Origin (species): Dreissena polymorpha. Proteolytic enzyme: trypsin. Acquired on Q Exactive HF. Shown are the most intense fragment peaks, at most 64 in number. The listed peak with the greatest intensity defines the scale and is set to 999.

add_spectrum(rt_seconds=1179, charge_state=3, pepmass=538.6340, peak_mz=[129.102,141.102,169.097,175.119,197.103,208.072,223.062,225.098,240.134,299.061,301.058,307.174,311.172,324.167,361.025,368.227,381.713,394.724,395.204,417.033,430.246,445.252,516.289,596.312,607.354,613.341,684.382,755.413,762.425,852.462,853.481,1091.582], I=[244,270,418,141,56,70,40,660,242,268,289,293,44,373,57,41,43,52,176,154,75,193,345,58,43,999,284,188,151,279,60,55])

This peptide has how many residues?
It contains 17 residues.

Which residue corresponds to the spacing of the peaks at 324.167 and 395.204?
The gap comes to 71.037. The residue that fits is alanine (A), residue mass 71.037.

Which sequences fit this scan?
* SHVAKPAAPAAPAAAQR (confidence 99%)

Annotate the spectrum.
175.119 -> y1; 445.252 -> y4; 516.289 -> y5; 613.341 -> y6; 307.174 -> y6^2; 684.382 -> y7; 755.413 -> y8; 852.462 -> y9; 1091.582 -> y12; 225.098 -> b2; 324.167 -> b3; 395.204 -> b4; 762.425 -> b8; 381.713 -> b8^2; 430.246 -> b9^2; 596.312 -> y6-NH3; 197.103 -> a2; 141.102 -> int. PA-CO; 169.097 -> int. PA; 240.134 -> int. PAA; 311.172 -> int. AAPA; 368.227 -> int. AKPA

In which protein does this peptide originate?
Microtubule-associated protein RP/EB family member 1 (DPMN_155014, A0A9D4J7I1), residues 151 to 167.

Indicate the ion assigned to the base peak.
The ion y6 gives the peak at m/z 613.341; it corresponds to the last 6 residues (PAAAQR), charge 1+.